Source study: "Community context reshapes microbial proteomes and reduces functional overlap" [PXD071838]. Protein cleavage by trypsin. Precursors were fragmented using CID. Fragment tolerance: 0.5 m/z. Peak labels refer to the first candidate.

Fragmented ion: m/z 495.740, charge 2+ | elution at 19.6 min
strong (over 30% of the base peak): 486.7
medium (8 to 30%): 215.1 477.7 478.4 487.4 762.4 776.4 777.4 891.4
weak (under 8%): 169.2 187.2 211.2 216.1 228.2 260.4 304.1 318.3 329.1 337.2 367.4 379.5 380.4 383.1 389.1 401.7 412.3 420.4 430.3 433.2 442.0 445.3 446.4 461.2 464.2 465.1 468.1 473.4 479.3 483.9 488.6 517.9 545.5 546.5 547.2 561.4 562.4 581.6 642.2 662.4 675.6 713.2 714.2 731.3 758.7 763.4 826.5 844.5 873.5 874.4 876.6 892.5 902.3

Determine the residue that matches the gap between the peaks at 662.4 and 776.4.
The residue mass of asparagine (N) is 114.0, which matches the gap of 114.0.

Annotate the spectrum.
260.4 y2; 561.4 y5; 662.4 y6; 776.4 y7; 891.4 y8; 215.1 b2; 430.3 b4; 545.5 b5; 714.2 b7-NH3; 486.7 precursor-H2O++; 562.4 y5 M+1; 777.4 y7 M+1; 892.5 y8 M+1

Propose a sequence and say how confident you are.
VDNTDGELK
Chance of being right: 99%

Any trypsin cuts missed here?
None were missed.

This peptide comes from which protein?
Uncharacterized protein (SAMN02745229_02558, A0A1M5ZQ71, Butyrivibrio fibrisolvens), residues 444 to 452.

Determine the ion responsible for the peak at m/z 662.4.
Ion: y6. m/z: 662.4. Corresponds to the last 6 residues (TDGELK), charge 1+.